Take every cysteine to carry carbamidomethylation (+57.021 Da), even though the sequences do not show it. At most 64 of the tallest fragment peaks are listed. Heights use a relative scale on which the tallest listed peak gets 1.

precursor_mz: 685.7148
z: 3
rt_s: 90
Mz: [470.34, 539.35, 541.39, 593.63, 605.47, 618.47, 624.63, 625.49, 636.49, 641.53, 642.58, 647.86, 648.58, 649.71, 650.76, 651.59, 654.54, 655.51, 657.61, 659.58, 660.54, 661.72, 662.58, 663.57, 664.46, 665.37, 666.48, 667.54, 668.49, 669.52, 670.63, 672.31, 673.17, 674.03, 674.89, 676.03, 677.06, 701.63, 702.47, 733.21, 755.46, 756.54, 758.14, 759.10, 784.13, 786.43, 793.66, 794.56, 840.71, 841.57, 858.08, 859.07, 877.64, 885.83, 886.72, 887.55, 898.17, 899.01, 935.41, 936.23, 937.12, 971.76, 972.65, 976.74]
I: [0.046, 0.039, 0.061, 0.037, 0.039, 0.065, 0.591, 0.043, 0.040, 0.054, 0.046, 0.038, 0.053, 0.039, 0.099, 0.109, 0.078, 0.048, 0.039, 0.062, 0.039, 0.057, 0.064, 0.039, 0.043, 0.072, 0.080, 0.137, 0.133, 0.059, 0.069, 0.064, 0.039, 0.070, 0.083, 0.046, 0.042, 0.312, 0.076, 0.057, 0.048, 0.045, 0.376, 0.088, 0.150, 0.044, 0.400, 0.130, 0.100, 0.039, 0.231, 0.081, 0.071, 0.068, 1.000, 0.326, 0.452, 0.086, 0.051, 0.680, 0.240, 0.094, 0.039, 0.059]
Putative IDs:
- LAVGEALTNIAATEIGDIKR 99%
Elemental formula: C89H155N25O30
Monoisotopic mass: 2054.1372 Da
Intensity explained: 49%
Neutral mass: 2054.123 Da
Peak assignments:
b5 470.34
b6 541.39
y18^3+ 624.63
y12^2+ 650.76
y13^2+ or y6 701.63
b8 755.46
y14^2+ 758.14
y15^2+ 793.66
y16^2+ 858.08
y17^2+ 886.72
y18^2+ 936.23
y19^2+ 971.76

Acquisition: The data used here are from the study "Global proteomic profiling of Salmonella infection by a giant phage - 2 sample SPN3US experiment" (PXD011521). Digestion protease: trypsin. What were the spectra measured on? LTQ Orbitrap Velos. Fragment m/z values are accurate only to about 0.5.